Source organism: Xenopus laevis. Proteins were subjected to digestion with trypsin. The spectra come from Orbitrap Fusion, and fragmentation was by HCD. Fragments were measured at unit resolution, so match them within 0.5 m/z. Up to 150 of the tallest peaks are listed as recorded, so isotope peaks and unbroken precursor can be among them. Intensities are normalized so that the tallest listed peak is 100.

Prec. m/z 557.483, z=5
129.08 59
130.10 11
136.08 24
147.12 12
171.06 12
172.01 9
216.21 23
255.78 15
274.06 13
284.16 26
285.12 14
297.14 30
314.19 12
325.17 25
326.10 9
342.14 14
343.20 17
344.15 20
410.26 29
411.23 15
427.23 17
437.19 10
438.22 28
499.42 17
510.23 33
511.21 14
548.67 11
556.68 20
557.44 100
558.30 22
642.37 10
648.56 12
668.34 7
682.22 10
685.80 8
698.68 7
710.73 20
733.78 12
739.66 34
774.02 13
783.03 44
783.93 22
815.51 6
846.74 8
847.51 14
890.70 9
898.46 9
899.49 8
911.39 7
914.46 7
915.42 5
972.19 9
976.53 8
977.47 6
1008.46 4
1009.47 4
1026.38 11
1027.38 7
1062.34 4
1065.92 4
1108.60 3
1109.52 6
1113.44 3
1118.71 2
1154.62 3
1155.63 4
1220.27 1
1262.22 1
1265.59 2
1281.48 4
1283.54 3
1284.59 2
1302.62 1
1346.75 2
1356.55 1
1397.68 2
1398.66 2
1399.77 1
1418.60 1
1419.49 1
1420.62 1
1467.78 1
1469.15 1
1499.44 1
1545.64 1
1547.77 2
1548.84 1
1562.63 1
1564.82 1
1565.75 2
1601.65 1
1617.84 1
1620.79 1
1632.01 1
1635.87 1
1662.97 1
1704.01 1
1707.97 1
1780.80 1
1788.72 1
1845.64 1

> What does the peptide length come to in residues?
The peptide is 26 residues long.

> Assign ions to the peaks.
147.12 y1 | 284.16 y2 | 510.23 y4 | 255.78 y4^2 | 682.22 y6 | 911.39 y8 | 1026.38 y9 | 1154.62 y10 | 1283.54 y11 | 698.68 y12^2 | 1467.78 y13 | 1564.82 y14 | 783.03 y14^2 | 846.74 y15^2 | 890.70 y16^2 | 972.19 y17^2 | 648.56 y17^3 | 710.73 y19^3 | 1108.60 y20^2 | 739.66 y20^3 | 171.06 b2 | 342.14 b4 | 815.51 b16^2 | 129.08 y1-18 | 1008.46 y9-18 | 1009.47 y9-17 | 1265.59 y11-18 | 1547.77 y14-17 | 774.02 y14-18^2 | 325.17 b4-17 | 437.19 b5-18 | 438.22 b5-17 | 314.19 a4 | 427.23 a5 | 976.53 a10 | 642.37 y11^2 or y17-18^3 | 136.08 Y immonium | 511.21 y4 13C | 1027.38 y9 13C | 1284.59 y11 13C | 1548.84 y14-17 13C

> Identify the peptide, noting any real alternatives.
LGNGLLSGEYSKPALEKDNDTAPEHK, 0.99

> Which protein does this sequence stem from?
Ubiquitin carboxyl-terminal hydrolase (usp5.S, A0A8J0T4P2), residues 379 to 404; number of other genes with the same peptide: 1.

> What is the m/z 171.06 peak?
m/z 171.06 is assigned as b2, that is, the first 2 residues (LG), charge 1+.

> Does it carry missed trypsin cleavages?
Missed cleavage count: 1; located after K17.